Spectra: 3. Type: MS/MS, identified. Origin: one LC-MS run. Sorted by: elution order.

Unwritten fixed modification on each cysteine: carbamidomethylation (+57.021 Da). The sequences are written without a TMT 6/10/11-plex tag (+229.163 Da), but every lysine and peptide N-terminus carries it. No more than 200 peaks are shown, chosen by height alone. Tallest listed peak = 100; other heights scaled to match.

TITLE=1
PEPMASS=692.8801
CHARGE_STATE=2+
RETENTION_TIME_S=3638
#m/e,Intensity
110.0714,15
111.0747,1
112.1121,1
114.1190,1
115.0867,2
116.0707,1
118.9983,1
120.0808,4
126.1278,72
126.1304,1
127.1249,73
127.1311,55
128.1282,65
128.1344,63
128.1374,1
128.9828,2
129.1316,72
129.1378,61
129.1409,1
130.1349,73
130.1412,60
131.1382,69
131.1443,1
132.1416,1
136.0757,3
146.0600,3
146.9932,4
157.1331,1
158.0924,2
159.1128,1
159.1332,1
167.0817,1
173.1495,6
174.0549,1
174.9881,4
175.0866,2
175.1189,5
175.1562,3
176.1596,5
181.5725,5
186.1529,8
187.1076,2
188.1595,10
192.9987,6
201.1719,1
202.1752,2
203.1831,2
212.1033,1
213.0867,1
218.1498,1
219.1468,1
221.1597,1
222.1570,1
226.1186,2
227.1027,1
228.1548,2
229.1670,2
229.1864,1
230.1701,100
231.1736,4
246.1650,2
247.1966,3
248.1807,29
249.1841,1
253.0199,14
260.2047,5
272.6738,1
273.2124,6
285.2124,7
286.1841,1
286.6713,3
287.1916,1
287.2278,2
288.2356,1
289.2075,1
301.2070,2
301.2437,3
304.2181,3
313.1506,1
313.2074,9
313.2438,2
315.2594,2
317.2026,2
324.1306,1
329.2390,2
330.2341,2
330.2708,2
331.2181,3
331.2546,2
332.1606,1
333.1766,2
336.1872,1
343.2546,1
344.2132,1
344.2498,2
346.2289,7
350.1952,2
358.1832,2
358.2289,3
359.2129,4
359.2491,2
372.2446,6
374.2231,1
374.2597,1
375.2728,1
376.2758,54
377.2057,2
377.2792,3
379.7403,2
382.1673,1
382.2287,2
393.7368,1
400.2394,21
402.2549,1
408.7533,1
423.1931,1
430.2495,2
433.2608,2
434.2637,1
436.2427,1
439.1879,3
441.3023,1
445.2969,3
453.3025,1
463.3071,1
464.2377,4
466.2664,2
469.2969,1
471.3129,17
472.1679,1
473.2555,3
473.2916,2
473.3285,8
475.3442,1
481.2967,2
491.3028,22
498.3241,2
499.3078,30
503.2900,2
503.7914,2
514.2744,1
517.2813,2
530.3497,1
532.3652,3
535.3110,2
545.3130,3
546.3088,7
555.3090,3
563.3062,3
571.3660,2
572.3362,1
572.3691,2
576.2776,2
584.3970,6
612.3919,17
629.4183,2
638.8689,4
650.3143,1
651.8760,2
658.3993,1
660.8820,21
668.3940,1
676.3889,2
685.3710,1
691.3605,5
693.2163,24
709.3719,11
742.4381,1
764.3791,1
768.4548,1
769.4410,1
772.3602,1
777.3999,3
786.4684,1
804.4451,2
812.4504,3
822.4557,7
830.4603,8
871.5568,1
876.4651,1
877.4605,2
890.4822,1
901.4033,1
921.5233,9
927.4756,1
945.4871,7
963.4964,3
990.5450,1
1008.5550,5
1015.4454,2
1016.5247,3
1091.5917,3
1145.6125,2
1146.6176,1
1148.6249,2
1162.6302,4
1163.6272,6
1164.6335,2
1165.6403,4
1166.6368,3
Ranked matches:
- M(ox)SVIW(diox)DK (prob. 0.90)
Modified residues: oxidation on M1 and dioxidation on W5; Error: -1.3 ppm
Matched peaks:
- 376.28: y1
- 491.30: y2
- 709.37: y3
- 822.46: y4
- 921.52: y5
- 1008.56: y6
- 377.21: b1
- 464.24: b2
- 563.31: b3
- 676.39: b4
- 359.25: y1-NH3
- 473.29: y2-H2O
- 691.36: y3-H2O
- 804.45: y4-H2O
- 990.55: y6-H2O
- 400.24: b2-CH4SO
- 499.31: b3-CH4SO
- 612.39: b4-CH4SO
- 830.46: b5-CH4SO
- 945.49: b6-CH4SO
- 436.24: a2
- 535.31: a3
- 660.88: prec-CH4SO++
- 230.17: tag ion
- 126.13: tag reporter
- 126.13: tag reporter
- 127.12: tag reporter
- 127.13: tag reporter
- 128.13: tag reporter
- 128.13: tag reporter
- 128.14: tag reporter
- 129.13: tag reporter
- 129.14: tag reporter
- 129.14: tag reporter
- 130.13: tag reporter
- 130.14: tag reporter
- 131.14: tag reporter
- 131.14: tag reporter
- 132.14: tag reporter isotope
- 231.17: tag ion isotope
- 377.28: y1 isotope

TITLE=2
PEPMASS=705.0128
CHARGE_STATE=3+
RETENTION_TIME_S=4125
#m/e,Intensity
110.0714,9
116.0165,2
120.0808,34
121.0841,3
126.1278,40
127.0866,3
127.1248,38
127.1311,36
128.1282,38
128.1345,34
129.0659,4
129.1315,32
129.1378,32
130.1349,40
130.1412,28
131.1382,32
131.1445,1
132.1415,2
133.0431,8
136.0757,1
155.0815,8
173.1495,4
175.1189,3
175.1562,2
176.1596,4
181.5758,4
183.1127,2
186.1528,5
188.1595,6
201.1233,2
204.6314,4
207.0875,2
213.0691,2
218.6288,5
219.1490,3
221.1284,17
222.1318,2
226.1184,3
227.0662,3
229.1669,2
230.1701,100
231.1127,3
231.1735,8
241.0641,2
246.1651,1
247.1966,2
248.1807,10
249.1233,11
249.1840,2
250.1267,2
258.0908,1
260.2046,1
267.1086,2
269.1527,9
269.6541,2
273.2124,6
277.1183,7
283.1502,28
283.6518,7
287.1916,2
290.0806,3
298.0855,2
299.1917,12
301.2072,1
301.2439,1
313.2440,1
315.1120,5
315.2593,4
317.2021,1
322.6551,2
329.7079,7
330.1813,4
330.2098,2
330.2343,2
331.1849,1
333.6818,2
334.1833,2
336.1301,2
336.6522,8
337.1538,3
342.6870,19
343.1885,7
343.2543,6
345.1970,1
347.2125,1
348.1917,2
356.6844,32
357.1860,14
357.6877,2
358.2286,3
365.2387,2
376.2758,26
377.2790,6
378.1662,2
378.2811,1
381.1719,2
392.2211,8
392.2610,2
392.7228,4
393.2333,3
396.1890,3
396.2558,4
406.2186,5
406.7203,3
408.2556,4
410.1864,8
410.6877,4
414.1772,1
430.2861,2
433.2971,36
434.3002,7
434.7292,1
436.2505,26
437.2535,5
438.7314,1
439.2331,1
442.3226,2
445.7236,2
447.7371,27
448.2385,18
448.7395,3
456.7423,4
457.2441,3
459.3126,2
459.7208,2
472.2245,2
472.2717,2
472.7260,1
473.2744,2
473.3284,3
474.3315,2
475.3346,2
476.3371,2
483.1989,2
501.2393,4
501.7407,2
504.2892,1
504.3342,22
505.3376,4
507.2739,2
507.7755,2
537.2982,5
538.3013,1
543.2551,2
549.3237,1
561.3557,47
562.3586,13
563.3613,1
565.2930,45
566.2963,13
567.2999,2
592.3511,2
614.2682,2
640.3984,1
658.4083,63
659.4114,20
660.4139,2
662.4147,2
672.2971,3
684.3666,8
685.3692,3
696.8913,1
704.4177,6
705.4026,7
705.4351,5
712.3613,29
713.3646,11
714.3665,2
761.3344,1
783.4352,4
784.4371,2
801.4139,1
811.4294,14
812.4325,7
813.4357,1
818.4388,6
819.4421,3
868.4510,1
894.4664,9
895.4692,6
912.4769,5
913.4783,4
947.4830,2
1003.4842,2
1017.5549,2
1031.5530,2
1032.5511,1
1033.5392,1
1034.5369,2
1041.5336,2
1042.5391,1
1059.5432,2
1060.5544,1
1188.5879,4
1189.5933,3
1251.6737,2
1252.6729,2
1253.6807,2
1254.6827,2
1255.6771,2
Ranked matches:
- CH(ox)EFVTFECPGAGK (prob. 0.90)
Modified residues: oxidation on H2; Error: -0.4 ppm
Matched peaks:
- 376.28: y1
- 433.30: y2
- 504.33: y3
- 561.36: y4
- 658.41: y5
- 329.71: y5++
- 818.44: y6
- 947.48: y7
- 543.26: b2
- 672.30: b3
- 336.65: b3++
- 410.19: b4++
- 459.72: b5++
- 801.41: y6-NH3
- 712.36: y11-H2O++
- 501.24: b6-H2O++
- 226.12: int PGA
- 315.11: int CPG
- 330.18: int FVT-H2O
- 348.19: int FVT
- 378.17: int TFE
- 110.07: Imm-H
- 120.08: Imm-F
- 133.04: Imm-C(cam)
- 230.17: tag ion
- 126.13: tag reporter
- 127.12: tag reporter
- 127.13: tag reporter
- 128.13: tag reporter
- 128.13: tag reporter
- 129.13: tag reporter
- 129.14: tag reporter
- 130.13: tag reporter
- 130.14: tag reporter
- 131.14: tag reporter
- 131.14: tag reporter
- 121.08: Imm-F isotope
- 132.14: tag reporter isotope
- 231.17: tag ion isotope
- 330.21: y5++ isotope
- 331.18: int FVT-H2O isotope
- 337.15: b3++ isotope
- 377.28: y1 isotope
- 378.28: y1 2nd isotope
- 410.69: b4++ isotope
- 434.30: y2 isotope
- 501.74: b6-H2O++ isotope
- 505.34: y3 isotope
- 562.36: y4 isotope
- 563.36: y4 2nd isotope
- 659.41: y5 isotope
- 660.41: y5 2nd isotope
- 819.44: y6 isotope

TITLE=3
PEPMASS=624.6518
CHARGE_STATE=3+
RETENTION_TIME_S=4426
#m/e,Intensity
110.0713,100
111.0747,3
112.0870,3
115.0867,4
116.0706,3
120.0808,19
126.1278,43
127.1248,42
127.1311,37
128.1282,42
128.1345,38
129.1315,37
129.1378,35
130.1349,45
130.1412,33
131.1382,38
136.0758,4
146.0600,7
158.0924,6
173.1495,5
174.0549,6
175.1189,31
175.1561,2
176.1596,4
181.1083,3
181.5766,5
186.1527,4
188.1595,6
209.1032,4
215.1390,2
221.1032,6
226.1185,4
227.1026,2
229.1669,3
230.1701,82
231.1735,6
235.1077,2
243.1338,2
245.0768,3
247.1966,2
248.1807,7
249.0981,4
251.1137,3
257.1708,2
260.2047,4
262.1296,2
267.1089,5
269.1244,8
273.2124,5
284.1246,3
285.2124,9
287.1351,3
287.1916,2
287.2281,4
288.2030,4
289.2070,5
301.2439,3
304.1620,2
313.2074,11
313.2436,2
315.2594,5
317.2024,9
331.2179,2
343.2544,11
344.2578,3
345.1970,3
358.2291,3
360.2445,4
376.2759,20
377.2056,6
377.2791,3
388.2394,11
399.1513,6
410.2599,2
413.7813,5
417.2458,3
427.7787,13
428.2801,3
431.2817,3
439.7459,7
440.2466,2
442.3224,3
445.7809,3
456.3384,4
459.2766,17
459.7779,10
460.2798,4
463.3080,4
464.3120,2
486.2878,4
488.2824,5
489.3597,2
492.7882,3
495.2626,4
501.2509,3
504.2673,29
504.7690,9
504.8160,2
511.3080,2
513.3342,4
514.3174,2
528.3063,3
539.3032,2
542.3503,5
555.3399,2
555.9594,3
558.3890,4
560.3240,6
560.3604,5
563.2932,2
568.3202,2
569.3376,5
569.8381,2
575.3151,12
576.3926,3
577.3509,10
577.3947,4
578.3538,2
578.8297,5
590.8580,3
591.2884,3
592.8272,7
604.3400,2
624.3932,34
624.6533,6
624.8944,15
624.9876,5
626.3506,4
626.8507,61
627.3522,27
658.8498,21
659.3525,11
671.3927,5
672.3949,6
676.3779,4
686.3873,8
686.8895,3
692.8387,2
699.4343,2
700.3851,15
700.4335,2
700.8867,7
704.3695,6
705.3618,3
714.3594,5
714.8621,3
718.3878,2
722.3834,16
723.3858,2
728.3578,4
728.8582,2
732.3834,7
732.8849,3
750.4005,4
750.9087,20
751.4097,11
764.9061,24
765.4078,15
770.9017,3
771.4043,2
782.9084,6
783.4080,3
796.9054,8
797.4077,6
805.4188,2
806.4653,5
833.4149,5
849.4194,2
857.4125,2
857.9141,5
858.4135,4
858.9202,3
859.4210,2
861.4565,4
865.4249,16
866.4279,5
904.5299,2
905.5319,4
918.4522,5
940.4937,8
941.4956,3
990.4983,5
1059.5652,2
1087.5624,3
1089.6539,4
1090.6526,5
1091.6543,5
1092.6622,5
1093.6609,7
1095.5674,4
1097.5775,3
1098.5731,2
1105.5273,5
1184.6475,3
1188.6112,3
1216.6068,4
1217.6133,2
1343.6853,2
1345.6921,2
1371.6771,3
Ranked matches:
- SAATW(kyn)DERFSALER (prob. 0.90)
Modified residues: oxidation to kynurenine on W5; Error: -2.2 ppm
Matched peaks:
- 175.12: y1
- 304.16: y2
- 417.25: y3
- 488.28: y4
- 575.32: y5
- 722.38: y6
- 439.75: y7++
- 504.27: y8++
- 317.20: b1
- 388.24: b2
- 459.28: b3
- 560.32: b4
- 750.40: b5
- 865.42: b6
- 692.84: b10++
- 728.36: b11++
- 849.42: b13++
- 158.09: y1-NH3
- 287.14: y2-NH3
- 704.37: y6-H2O
- 705.36: y6-NH3
- 861.46: y7-NH3
- 990.50: y8-NH3
- 495.26: y8-H2O++
- 1105.53: y9-NH3
- 732.38: b5-H2O
- 289.21: a1
- 360.24: a2
- 431.28: a3
- 624.65: prec+++
- 112.09: Imm-R-NH3
- 120.08: Imm-F
- 230.17: tag ion
- 126.13: tag reporter
- 127.12: tag reporter
- 127.13: tag reporter
- 128.13: tag reporter
- 128.13: tag reporter
- 129.13: tag reporter
- 129.14: tag reporter
- 130.13: tag reporter
- 130.14: tag reporter
- 131.14: tag reporter
- 231.17: tag ion isotope
- 440.25: y7++ isotope
- 460.28: b3 isotope
- 504.77: y8++ isotope
- 624.99: prec+++ isotope
- 723.39: y6 isotope
- 728.86: b11++ isotope
- 866.43: b6 isotope

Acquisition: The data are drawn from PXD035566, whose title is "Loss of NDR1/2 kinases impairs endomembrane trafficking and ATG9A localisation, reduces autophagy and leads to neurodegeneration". The analysed material came from Mus musculus. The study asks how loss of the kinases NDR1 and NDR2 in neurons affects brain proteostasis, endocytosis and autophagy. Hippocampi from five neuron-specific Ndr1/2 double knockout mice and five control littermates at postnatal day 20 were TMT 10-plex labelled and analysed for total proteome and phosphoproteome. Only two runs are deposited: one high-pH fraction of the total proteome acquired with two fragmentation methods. The sample: strain: C57BL/6J background; material: hippocampus; time: postnatal day 20; extract: total proteome (phospho-enrichment flow-through), high-pH reversed-phase fraction; tmt mix: 5 control and 5 Ndr1/2 double knockout hippocampi; fraction: high-pH fraction 4. Cleaved with trypsin. The mass spectrometer used was Orbitrap Eclipse, with HCD as the fragmentation method.